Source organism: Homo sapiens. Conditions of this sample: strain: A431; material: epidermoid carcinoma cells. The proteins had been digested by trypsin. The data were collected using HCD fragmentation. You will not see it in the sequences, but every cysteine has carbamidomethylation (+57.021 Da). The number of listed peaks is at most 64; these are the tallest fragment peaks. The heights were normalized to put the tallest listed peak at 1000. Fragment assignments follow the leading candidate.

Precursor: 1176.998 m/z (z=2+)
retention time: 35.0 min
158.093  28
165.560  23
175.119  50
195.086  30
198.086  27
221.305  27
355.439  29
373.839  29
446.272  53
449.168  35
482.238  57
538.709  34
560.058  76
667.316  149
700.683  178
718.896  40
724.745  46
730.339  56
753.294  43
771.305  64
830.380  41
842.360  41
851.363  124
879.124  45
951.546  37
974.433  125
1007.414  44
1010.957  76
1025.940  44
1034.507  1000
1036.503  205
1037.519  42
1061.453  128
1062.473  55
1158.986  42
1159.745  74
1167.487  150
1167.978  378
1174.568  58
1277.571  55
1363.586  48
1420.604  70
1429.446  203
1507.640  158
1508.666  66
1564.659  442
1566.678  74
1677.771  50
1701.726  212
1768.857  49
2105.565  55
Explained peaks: 175.119 y1 +R, 482.238 y4 +YGS, 667.316 y6 +GQ, 830.380 y7 +Y, 974.433 y9 +SG, 1363.586 y13, 1420.604 y14 +G, 1507.640 y15 +S, 1564.659 y16 +G, 1701.726 y17 +H, 851.363 y17^2, 158.093 y1-NH3, 842.360 y17-H2O^2, 198.086 b2-H2O, 449.168 b4-NH3, 771.305 b7-NH3, 753.294 b16-NH3^2, 1167.487 prec-H2O^2, 1167.978 prec-NH3^2, 195.086 internal-HG
Sequence: QSSYGQHGSGSSQSSGYGQYGSR with an M+1 precursor (prob. 85%)
Modifications: none
Theoretical neutral mass: 2350.9799 Da
Matched intensity: 43%
Backbone bonds with an ion: 10 of 22
Species: Homo sapiens
Observed mass: 2351.981 Da (M+1 peak)